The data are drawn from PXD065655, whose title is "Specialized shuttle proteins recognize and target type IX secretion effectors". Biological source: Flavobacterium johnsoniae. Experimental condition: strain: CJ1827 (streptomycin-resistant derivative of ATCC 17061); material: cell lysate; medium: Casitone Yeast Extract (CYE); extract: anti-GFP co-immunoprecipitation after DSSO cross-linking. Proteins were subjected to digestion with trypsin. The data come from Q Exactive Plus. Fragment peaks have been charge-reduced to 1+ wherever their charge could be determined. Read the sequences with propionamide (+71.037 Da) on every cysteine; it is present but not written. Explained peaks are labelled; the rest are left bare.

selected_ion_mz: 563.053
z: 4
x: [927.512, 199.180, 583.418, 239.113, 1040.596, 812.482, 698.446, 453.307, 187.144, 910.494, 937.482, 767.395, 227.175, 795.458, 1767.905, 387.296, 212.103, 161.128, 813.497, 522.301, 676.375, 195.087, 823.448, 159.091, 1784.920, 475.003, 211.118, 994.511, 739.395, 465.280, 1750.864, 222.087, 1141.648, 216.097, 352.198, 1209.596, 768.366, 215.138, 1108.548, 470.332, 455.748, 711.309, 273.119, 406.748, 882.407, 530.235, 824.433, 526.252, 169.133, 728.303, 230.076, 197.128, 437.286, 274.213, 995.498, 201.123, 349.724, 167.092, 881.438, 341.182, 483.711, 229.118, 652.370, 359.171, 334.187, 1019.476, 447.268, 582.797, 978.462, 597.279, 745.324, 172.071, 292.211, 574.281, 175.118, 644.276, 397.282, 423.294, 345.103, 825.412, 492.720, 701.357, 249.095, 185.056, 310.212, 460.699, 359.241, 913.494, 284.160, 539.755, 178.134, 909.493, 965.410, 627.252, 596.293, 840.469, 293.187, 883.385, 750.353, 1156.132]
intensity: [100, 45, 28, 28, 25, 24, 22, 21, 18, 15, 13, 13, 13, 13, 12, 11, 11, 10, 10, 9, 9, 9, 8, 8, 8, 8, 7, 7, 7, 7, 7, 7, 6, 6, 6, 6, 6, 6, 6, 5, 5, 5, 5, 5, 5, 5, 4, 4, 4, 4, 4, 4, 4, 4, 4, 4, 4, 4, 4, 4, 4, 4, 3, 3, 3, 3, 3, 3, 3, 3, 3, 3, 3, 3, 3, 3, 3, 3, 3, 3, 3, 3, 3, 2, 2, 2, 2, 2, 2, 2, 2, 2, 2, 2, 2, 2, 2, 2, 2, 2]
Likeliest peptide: unassigned